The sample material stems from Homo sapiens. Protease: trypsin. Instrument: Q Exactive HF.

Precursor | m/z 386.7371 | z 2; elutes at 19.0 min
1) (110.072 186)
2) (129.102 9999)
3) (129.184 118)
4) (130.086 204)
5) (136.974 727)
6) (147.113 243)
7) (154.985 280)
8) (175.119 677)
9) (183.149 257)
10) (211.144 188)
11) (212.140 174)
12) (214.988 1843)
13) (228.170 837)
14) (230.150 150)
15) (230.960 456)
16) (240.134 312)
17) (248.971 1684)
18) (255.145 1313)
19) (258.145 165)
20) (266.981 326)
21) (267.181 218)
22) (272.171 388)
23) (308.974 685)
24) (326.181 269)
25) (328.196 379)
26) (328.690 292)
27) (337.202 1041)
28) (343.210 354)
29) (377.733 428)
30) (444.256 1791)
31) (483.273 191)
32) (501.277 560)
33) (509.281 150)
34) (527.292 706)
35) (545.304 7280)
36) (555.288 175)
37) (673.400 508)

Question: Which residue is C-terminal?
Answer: Arginine [R].

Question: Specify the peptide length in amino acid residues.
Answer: Peptide length = 7 residues.

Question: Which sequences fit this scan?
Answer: VKTTAPR, probability 99%

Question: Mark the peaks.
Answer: 175.119 = y1 | 211.144 = b2-NH3 | 212.140 = internal KT-H2O | 228.170 = b2 | 230.150 = internal KT | 255.145 = y2-NH3 | 272.171 = y2 | 326.181 = y3-NH3 | 328.196 = y6-H2O++ | 328.690 = y6-NH3++ | 337.202 = y6++ | 343.210 = y3 | 377.733 = parent-H2O++ | 444.256 = y4 | 527.292 = y5-H2O | 545.304 = y5 | 673.400 = y6

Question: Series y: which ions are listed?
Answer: y1, y2, y3, y4, y5 and y6.

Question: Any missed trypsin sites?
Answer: Total missed: 1 (after K2).

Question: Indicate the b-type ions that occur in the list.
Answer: b2.

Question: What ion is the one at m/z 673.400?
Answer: The peak at m/z 673.400 is the ion y6, which here means the last 6 residues (KTTAPR), charge 1+.